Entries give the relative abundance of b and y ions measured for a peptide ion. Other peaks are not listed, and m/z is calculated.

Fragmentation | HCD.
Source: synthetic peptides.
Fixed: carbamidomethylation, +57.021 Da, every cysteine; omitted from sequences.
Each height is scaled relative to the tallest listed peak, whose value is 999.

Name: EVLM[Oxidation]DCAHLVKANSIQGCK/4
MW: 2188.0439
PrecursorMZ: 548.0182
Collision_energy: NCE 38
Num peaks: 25
147.113 804 y1
229.118 288 b2
307.143 497 y2
364.165 999 y3
439.213 171 y8²⁺
452.247 104 y12³⁺
492.223 888 y4
503.261 384 y9²⁺
529.269 41 y14³⁺
552.795 120 y10²⁺
567.612 165 y15³⁺
605.308 361 y5
609.337 173 y11²⁺
616.624 182 y16³⁺
677.867 342 y12²⁺
692.340 559 y6
692.342 559 b12²⁺
713.385 248 y13²⁺
793.401 252 y14²⁺
806.383 557 y7
850.914 291 y15²⁺
877.420 903 y8
1005.515 419 y9
1104.583 273 y10
1217.667 120 y11

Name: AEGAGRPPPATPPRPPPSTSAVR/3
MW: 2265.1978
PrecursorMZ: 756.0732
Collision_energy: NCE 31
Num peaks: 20
175.119 660 y1
201.087 108 b2
258.108 94 b3
329.146 106 b4
359.198 169 y7²⁺
456.251 590 y9²⁺
542.268 616 b6
631.354 175 y12²⁺
678.363 480 b14²⁺
765.923 152 y15²⁺
814.442 239 y8
814.449 239 y16²⁺
862.976 999 y17²⁺
904.464 152 b10
911.495 757 y9
961.498 225 b20²⁺
997.016 204 b21²⁺
1005.511 294 b11
1033.566 311 y21²⁺
1046.550 120 b22²⁺

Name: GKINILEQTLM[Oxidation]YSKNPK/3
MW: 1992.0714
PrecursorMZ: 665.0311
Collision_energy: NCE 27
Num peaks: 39
147.113 33 y1
186.124 563 b2
244.166 175 y2
299.208 229 b3
358.208 86 y3
368.703 22 y6²⁺
384.734 17 b7²⁺
413.251 47 b4
442.221 79 y7²⁺
448.764 19 b8²⁺
486.303 38 y4
498.763 84 y8²⁺
499.287 71 b9²⁺
526.335 157 b5
549.287 72 y9²⁺
555.830 16 b10²⁺
573.336 137 y5
613.316 115 y10²⁺
629.347 23 b11²⁺
639.419 81 b6
677.837 175 y11²⁺
734.379 531 y12²⁺
736.399 245 y6
768.461 74 b7
790.921 211 y13²⁺
818.442 22 b14²⁺
847.943 768 y14²⁺
875.464 81 b15²⁺
883.434 247 y7
896.520 73 b8
904.485 999 y15²⁺
923.990 11 b16²⁺
996.518 75 y8
997.568 127 b9
1097.566 50 y9
1110.652 34 b10
1225.625 27 y10
1354.667 28 y11
1467.751 17 y12

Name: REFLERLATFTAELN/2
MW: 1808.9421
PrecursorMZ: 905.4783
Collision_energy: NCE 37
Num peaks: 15
133.061 193 y1
246.145 160 y2
286.151 61 b2
508.288 37 b8²⁺
546.303 53 b4
558.812 75 b9²⁺
632.346 61 b10²⁺
675.346 191 b5
682.870 120 b11²⁺
718.388 120 b12²⁺
782.910 999 b13²⁺
831.447 67 b6
839.452 245 b14²⁺
1135.611 80 y10
1524.806 56 y13

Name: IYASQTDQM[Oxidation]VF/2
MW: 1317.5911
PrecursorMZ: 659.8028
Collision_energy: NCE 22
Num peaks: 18
166.086 816 y1
265.155 381 y2
277.155 435 b2
348.192 236 b3
412.190 137 y3
435.224 68 b4
540.249 78 y4
563.282 392 b5
655.276 55 y5
664.330 113 b6
756.323 117 y6
779.357 122 b7
884.382 58 y7
907.416 345 b8
971.414 94 y8
1042.451 55 y9
1054.451 999 b9
1153.519 356 b10

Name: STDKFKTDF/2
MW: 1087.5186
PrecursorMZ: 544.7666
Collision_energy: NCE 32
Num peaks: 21
166.086 618 y1
189.087 606 b2
281.113 502 y2
304.114 104 b3
354.190 27 b6²⁺
382.161 133 y3
393.213 196 y6²⁺
404.714 137 b7²⁺
432.209 207 b4
450.727 450 y7²⁺
462.227 999 b8²⁺
501.251 529 y8²⁺
510.256 479 y4
579.277 420 b5
657.324 779 y5
707.372 249 b6
785.419 469 y6
808.420 184 b7
900.446 878 y7
923.447 193 b8
1001.494 54 y8

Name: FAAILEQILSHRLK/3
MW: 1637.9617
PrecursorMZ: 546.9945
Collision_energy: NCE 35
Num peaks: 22
147.113 179 y1
219.113 677 b2
260.197 95 y2
290.150 272 b3
377.240 28 y6²⁺
403.234 39 b4
416.298 89 y3
433.782 35 y7²⁺
497.811 93 y8²⁺
553.357 147 y4
562.333 173 y9²⁺
618.875 594 y10²⁺
640.389 257 y5
645.361 34 b6
675.417 280 y11²⁺
710.935 999 y12²⁺
746.454 421 y13²⁺
753.473 280 y6
866.557 129 y7
994.616 113 y8
1123.658 100 y9
1236.742 43 y10

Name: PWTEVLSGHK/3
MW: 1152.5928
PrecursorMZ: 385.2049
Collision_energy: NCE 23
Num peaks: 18
147.113 26 y1
214.616 117 y4²⁺
271.158 195 y5²⁺
284.139 108 b2
284.172 46 y2
320.692 55 y6²⁺
341.193 121 y3
428.225 999 y4
435.738 82 y8²⁺
504.251 10 b9²⁺
514.230 595 b4
528.777 96 y9²⁺
541.309 387 y5
613.298 518 b5
640.378 39 y6
726.382 28 b6
769.420 25 y7
870.468 12 y8

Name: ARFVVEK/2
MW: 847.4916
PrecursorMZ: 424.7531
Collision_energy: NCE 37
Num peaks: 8
147.113 480 y1
228.146 246 b2
276.155 83 y2
375.214 369 b3
474.282 999 b4
573.351 603 b5
621.361 27 y5
702.393 252 b6

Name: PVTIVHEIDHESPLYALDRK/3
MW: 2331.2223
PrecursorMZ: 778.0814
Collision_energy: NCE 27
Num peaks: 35
147.113 81 y1
197.128 699 b2
298.176 469 b3
303.214 281 y2
411.260 282 b4
418.241 44 y3
488.285 311 y8²⁺
510.329 199 b5
531.325 112 y4
531.801 117 y9²⁺
571.304 173 b10²⁺
596.322 43 y10²⁺
602.362 219 y5
635.825 683 b11²⁺
647.388 78 b6
664.852 338 y11²⁺
679.341 700 b12²⁺
722.365 117 y12²⁺
727.867 96 b13²⁺
765.425 311 y6
776.430 95 b7
778.907 852 y13²⁺
784.409 211 b14²⁺
843.428 263 y14²⁺
865.941 103 b15²⁺
911.958 650 y15²⁺
961.492 539 y16²⁺
975.562 587 y8
1004.541 251 b9
1018.034 344 y17²⁺
1062.594 370 y9
1068.558 999 y18²⁺
1118.092 174 y19²⁺
1191.637 138 y10
1328.696 98 y11

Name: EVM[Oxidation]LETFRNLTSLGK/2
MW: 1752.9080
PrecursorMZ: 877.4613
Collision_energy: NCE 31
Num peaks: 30
147.113 273 y1
204.134 999 y2
229.118 138 b2
317.218 471 y3
376.154 318 b3
404.250 496 y4
489.238 67 b4
505.298 340 y5
618.280 75 b5
618.382 56 y6
625.316 71 b10²⁺
633.346 36 y11²⁺
675.840 57 b11²⁺
689.888 114 y12²⁺
719.328 55 b6
732.425 64 y7
763.406 416 y13²⁺
812.940 161 y14²⁺
888.526 106 y8
1022.498 70 b8
1035.595 162 y9
1136.642 367 y10
1249.625 185 b10
1265.685 386 y11
1350.672 188 b11
1378.769 314 y12
1437.704 199 b12
1525.804 72 y13
1550.788 263 b13
1607.810 151 b14